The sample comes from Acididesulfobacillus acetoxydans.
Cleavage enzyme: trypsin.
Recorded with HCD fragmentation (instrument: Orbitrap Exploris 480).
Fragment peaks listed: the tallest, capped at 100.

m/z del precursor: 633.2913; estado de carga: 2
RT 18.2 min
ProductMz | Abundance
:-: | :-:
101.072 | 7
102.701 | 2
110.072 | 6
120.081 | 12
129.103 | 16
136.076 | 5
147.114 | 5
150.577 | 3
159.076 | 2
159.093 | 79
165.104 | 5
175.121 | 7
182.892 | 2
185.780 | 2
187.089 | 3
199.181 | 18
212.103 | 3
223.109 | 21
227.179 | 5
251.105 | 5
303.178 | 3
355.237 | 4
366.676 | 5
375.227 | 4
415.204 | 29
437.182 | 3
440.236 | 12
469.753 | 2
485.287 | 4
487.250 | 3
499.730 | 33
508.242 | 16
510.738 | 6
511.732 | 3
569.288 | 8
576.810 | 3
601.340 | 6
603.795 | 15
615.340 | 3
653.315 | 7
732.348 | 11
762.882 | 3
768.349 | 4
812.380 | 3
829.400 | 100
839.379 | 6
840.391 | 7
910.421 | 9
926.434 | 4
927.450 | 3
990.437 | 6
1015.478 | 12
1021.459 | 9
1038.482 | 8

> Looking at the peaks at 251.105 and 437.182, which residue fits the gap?
With a residue mass of 186.079, tryptophan (W) matches the gap of 186.077.

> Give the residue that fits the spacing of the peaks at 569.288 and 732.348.
Spacing 163.060 -> tyrosine (Y), residue mass 163.063.

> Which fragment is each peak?
175.121 [y(1)] | 303.178 [y(3)] | 440.236 [y(4)] | 569.288 [y(5)] | 732.348 [y(6)] | 366.676 [y(6)^2] | 829.400 [y(7)] | 415.204 [y(7)^2] | 1015.478 [y(8)] | 508.242 [y(8)^2] | 251.105 [b(2)] | 437.182 [b(3)] | 812.380 [y(7)-NH3] | 499.730 [y(8)-NH3^2] | 223.109 [a(2)] | 110.072 [immonium H] | 136.076 [immonium Y] | 159.093 [immonium W]

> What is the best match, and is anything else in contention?
SYWPYEHGAR
ID confidence: secure
Probably co-isolated: LIQAADYDVEK/2 at m/z 632.83, with 147.114 [y(1)] | 227.179 [b(2)] | 355.237 [b(3)] | 375.227 [y(3)] | 653.315 [y(5)] | 768.349 [y(6)] | 839.379 [y(7)] | 910.421 [y(8)] | 1038.482 [y(9)]